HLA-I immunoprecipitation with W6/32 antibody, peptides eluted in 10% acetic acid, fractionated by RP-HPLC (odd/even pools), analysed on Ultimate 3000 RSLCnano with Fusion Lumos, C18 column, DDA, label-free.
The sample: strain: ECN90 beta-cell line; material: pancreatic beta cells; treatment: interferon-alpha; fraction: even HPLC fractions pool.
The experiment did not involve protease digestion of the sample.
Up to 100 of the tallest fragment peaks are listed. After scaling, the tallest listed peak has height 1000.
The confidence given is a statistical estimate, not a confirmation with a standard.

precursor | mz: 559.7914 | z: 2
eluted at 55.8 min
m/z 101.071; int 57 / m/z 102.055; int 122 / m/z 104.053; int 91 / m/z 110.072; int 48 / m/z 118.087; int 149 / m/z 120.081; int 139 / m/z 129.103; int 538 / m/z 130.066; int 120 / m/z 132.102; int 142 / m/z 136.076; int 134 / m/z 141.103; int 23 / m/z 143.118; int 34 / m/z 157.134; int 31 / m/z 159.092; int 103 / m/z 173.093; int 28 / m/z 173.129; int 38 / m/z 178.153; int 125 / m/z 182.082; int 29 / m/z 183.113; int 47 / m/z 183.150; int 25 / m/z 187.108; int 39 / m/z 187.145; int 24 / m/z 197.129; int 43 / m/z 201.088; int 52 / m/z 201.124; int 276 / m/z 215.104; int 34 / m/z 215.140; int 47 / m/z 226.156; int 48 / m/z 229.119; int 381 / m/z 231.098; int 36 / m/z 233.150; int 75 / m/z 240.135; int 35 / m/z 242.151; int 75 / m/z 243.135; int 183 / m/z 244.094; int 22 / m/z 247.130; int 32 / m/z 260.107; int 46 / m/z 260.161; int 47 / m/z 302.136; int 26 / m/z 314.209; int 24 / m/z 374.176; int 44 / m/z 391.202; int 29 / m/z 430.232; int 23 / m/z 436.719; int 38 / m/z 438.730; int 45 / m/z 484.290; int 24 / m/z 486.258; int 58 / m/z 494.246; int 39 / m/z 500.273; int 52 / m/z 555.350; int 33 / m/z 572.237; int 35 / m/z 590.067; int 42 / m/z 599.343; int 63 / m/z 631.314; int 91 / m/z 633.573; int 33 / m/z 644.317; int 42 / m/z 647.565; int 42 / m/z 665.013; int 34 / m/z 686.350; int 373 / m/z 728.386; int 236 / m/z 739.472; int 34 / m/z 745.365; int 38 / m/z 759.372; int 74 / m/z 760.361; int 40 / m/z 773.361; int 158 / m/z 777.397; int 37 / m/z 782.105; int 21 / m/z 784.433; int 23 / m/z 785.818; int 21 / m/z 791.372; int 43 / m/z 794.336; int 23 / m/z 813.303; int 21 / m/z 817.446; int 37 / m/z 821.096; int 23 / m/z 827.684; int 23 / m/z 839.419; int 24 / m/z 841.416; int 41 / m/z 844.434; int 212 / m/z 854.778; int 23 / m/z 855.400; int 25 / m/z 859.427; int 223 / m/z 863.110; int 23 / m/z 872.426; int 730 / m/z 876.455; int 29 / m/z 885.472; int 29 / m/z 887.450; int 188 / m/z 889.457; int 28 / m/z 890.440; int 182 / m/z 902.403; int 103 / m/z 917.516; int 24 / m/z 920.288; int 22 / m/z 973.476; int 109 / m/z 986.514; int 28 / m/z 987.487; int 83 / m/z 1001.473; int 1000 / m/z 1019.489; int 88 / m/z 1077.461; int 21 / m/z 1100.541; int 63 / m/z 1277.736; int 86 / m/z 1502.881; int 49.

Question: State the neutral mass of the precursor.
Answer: The expression (m/z − 1.00728) × 2 evaluates to 1117.568 Da.

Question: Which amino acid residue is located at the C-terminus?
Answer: Leucine or isoleucine, i.e. L/I.

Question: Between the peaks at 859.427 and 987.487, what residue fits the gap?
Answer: The interval measures 128.060 and matches glutamine (Q), residue mass 128.059.

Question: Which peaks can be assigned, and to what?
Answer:
- y1, 132.102
- y2, 260.161
- y3, 391.202
- b2, 229.119
- b4, 486.258
- b5, 599.343
- b6, 728.386
- b7, 859.427
- b8, 987.487
- b8 2+, 494.246
- y2-H2O, 242.151
- y2-NH3, 243.135
- y3-NH3, 374.176
- b7-H2O, 841.416
- a2, 201.124
- int. EKEL, 500.273
- imm(Q), 101.071
- imm(E), 102.055
- imm(M), 104.053

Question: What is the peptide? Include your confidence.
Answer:
1. VEKELEMQI (prob. 99%)